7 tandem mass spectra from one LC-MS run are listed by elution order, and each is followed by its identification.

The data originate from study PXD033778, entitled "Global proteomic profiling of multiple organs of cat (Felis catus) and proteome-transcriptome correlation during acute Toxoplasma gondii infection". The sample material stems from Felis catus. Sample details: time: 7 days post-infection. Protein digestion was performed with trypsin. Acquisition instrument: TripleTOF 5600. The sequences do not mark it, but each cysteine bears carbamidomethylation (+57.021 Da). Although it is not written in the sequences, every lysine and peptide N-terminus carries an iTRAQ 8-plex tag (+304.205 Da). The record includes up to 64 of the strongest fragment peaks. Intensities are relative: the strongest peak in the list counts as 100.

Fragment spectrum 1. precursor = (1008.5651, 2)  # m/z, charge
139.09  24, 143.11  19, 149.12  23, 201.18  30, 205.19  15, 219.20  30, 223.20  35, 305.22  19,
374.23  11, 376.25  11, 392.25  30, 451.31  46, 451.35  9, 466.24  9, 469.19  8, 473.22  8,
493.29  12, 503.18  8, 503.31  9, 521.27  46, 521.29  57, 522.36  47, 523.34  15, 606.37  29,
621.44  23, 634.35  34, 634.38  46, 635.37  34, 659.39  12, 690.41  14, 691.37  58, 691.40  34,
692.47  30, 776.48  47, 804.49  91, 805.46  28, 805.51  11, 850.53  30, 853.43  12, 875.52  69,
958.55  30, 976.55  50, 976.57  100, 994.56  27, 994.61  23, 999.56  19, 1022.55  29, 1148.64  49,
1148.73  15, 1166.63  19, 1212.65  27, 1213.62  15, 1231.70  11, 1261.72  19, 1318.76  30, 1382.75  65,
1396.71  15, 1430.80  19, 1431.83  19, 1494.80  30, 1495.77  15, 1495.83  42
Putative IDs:
1) SEIGIAM(ox)GSGTAVAK (confidence 99%)
Mass error: -1.3 ppm
Explained intensity: 53%
Explained peaks: 976.57 y8-H2O, 804.49 b5, 875.52 b6, 1382.75 y12, 521.29 b2, 522.36 y2, 776.48 y5-NH3, 634.38 b3, 1495.83 y13, 691.40 b4, 392.25 b1, 692.47 y4, 850.53 y6, 1494.80 b13, 1022.55 b7, 606.37 a3, 994.56 a7, 1212.65 y10, 994.61 y8, 621.44 y3, 305.22 intact tag, 999.56 parent-H2O 2+, 1166.63 b9, 493.29 a2

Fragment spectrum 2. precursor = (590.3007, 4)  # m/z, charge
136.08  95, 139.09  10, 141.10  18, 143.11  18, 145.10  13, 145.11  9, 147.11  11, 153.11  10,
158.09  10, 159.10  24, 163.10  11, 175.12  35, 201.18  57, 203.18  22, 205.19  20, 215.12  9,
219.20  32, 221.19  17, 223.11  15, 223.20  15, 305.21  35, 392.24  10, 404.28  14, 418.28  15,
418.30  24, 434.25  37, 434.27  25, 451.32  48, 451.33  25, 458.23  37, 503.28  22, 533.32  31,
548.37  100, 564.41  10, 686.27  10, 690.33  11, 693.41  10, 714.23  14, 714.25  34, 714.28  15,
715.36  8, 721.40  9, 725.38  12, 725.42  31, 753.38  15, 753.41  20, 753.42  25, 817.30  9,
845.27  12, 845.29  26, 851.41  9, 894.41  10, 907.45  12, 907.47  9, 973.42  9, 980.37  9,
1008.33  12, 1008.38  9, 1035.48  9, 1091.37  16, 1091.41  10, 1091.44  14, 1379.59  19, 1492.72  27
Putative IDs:
1) IDGYIISYREEEQPADR (confidence 99%)
Mass error: -2.9 ppm
Explained intensity: 25%
Explained peaks: 136.08 Imm-Y, 458.23 y4, 305.21 intact tag, 175.12 y1, 533.32 b2, 725.42 a4, 418.30 b1, 753.41 b4, 158.09 y1-NH3, 973.42 y8

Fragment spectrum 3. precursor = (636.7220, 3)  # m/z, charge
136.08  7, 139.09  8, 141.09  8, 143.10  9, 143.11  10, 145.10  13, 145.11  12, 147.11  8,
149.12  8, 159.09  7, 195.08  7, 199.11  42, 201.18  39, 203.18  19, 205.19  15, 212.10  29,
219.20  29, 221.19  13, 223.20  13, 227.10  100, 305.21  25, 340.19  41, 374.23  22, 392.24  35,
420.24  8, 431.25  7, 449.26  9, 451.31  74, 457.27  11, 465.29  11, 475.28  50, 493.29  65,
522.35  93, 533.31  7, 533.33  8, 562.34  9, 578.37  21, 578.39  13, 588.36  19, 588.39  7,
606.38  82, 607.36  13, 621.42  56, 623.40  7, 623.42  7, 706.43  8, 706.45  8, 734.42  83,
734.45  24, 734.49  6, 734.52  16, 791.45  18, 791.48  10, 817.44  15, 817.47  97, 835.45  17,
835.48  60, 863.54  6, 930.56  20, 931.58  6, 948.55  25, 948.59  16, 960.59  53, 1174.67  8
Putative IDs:
1) STLQTLPEIVAK (confidence 99%)
Mass error: -5.8 ppm
Explained intensity: 68%
Explained peaks: 227.10 internal PE, 817.47 b5-H2O, 522.35 y2, 734.42 b4, 606.38 b3, 451.31 y1, 493.29 b2, 835.48 b5, 621.42 y3, 960.59 y6, 475.28 b2-H2O, 199.11 internal PE-CO, 340.19 internal LPE, 392.24 b1, 948.55 b6, 305.21 intact tag, 930.56 b6-H2O, 588.36 b3-H2O, 734.52 y4, 578.39 a3, 465.29 a2, 1174.67 b8, 863.54 y5

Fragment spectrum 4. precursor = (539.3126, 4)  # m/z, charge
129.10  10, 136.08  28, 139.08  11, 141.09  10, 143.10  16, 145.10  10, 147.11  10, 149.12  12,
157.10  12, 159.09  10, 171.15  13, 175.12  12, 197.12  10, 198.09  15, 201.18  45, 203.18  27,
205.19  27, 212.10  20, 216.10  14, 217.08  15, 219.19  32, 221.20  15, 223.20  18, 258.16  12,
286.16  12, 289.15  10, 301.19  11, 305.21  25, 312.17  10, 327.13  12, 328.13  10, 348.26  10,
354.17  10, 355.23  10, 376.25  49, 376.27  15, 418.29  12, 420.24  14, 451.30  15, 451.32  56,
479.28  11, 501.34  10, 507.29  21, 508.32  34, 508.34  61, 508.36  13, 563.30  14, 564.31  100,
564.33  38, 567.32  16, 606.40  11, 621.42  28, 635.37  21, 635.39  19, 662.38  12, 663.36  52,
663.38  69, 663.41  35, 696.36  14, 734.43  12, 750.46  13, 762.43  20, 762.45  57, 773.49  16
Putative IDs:
1) AMGVVVATGVNTEIGK (confidence 99%)
Mass error: -5.9 ppm
Explained intensity: 34%
Explained peaks: 564.31 b3, 663.38 b4, 508.34 y2, 762.45 b5, 451.32 y1, 376.25 b1, 621.42 y3, 507.29 b2, 750.46 y4, 348.26 a1

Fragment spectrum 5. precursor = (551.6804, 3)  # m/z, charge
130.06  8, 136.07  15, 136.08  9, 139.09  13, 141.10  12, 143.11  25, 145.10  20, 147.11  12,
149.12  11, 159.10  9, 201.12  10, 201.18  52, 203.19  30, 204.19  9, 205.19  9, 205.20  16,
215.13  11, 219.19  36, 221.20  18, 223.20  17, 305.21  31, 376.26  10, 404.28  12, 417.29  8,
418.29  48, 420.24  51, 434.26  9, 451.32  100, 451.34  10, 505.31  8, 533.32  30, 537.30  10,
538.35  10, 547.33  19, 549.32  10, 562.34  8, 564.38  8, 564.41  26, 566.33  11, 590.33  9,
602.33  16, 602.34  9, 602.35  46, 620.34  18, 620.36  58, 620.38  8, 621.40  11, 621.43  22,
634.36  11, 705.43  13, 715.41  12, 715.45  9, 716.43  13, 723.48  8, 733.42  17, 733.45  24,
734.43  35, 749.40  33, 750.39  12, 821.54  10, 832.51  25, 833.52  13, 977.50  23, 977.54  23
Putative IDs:
1) DLSLVVTGLK (confidence 99%)
Mass error: -8.5 ppm
Explained intensity: 31%
Explained peaks: 451.32 y1, 620.36 b3, 420.24 b1, 305.21 intact tag, 533.32 b2, 564.41 y2, 832.51 b5, 733.45 b4, 621.43 y3, 821.54 y5, 602.34 b3-H2O

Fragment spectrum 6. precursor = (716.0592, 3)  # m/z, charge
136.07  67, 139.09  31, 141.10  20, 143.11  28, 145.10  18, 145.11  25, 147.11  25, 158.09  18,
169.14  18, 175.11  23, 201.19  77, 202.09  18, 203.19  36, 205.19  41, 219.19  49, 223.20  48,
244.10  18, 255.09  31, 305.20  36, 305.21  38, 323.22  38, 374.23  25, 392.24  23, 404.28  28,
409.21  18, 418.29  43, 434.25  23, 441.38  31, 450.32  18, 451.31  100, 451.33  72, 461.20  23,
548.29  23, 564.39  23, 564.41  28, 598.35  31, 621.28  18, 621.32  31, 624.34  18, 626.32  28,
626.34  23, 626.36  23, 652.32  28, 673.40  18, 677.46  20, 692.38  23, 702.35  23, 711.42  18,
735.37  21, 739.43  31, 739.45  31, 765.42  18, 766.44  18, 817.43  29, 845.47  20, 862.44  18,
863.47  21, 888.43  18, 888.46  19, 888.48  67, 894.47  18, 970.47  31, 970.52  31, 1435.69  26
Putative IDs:
1) SNDPVAYALAEM(ox)LK (confidence 90%)
Mass error: -2.0 ppm
Explained intensity: 19%
Explained peaks: 451.31 y1, 136.07 Imm-Y, 621.32 b3, 817.43 b5, 564.41 y2, 1435.69 b11, 392.24 b1, 888.46 b6, 711.42 y3, 894.47 y5-NH3

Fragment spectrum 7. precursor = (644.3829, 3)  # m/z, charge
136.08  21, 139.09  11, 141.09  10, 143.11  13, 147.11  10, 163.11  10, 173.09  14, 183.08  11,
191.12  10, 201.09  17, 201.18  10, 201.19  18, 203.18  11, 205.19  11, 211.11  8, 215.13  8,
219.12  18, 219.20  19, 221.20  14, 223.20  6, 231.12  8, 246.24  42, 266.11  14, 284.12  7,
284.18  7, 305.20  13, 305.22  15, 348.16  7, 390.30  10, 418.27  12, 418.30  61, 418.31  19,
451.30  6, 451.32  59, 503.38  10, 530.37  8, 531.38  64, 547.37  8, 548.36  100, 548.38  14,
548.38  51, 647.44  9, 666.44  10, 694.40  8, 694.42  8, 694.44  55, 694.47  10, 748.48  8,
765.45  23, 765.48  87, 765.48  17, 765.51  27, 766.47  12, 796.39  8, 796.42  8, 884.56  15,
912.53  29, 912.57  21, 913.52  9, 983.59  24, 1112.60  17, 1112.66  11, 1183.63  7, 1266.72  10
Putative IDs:
1) LLYAFAEATVPK (confidence 99%)
Mass error: -6.2 ppm
Explained intensity: 44%
Explained peaks: 548.36 y2, 531.38 b2, 418.30 b1, 451.32 y1, 694.44 b3, 912.53 b5, 983.59 b6, 136.08 Imm-Y, 765.48 b4, 201.09 internal AE, 884.56 a5, 173.09 internal AT, 183.08 internal AE-H2O, 390.30 a1, 503.38 a2, 666.44 a3, 647.44 y3, 748.48 y4